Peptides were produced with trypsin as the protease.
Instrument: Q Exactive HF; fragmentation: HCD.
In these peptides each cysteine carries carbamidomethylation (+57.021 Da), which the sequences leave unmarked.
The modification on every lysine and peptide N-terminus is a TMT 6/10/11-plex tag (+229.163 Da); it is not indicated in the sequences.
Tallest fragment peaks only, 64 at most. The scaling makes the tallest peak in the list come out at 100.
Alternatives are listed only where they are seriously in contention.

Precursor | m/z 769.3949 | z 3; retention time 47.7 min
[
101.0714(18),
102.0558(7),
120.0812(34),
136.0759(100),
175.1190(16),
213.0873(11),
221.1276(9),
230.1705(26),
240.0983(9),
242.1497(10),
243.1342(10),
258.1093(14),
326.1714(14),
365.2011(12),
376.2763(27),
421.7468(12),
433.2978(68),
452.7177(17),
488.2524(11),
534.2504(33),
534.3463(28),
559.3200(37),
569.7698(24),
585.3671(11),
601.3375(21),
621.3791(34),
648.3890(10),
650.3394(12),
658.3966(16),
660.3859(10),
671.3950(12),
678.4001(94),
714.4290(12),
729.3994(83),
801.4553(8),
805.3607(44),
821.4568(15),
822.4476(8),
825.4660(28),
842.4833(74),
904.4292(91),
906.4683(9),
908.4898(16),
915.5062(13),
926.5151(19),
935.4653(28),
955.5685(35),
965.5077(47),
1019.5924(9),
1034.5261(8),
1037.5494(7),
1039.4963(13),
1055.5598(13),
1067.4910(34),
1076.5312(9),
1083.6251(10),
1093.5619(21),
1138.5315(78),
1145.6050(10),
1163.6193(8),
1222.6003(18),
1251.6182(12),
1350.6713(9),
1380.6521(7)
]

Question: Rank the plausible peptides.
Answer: MEEGEVYAIETFGSTGK
Confidence in the match: 0.99
Close rivals: none

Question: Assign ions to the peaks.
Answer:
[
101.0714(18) n/a,
102.0558(7) imm(E),
120.0812(34) imm(F),
136.0759(100) imm(Y),
175.1190(16) n/a,
213.0873(11) n/a,
221.1276(9) n/a,
230.1705(26) cleaved tag,
240.0983(9) n/a,
242.1497(10) n/a,
243.1342(10) int IE,
258.1093(14) n/a,
326.1714(14) n/a,
365.2011(12) n/a,
376.2763(27) y1,
421.7468(12) n/a,
433.2978(68) y2,
452.7177(17) n/a,
488.2524(11) n/a,
534.2504(33) n/a,
534.3463(28) y3,
559.3200(37) n/a,
569.7698(24) n/a,
585.3671(11) n/a,
601.3375(21) n/a,
621.3791(34) y4,
648.3890(10) n/a,
650.3394(12) n/a,
658.3966(16) n/a,
660.3859(10) y5-H2O,
671.3950(12) n/a,
678.4001(94) y5,
714.4290(12) n/a,
729.3994(83) n/a,
801.4553(8) n/a,
805.3607(44) b5,
821.4568(15) n/a,
822.4476(8) n/a,
825.4660(28) y6,
842.4833(74) n/a,
904.4292(91) b6,
906.4683(9) n/a,
908.4898(16) n/a,
915.5062(13) n/a,
926.5151(19) y7,
935.4653(28) n/a,
955.5685(35) n/a,
965.5077(47) n/a,
1019.5924(9) n/a,
1034.5261(8) n/a,
1037.5494(7) y8-H2O,
1039.4963(13) a7,
1055.5598(13) y8,
1067.4910(34) b7,
1076.5312(9) n/a,
1083.6251(10) n/a,
1093.5619(21) n/a,
1138.5315(78) b8,
1145.6050(10) n/a,
1163.6193(8) n/a,
1222.6003(18) n/a,
1251.6182(12) b9,
1350.6713(9) n/a,
1380.6521(7) b10
]
Looks chimeric with: EELQLLQEQGSYVGEVVR/3 at m/z 769.08, with y1 = 175.12, b2 = 488.25, y5 = 559.32, b3 = 601.34, b4 = 729.40, y7 = 821.46, b5 = 842.48, y8 = 908.49, b6 = 955.57, y9 = 965.51, b7 = 1083.63, y10 = 1093.56, y11 = 1222.60, y12 = 1350.67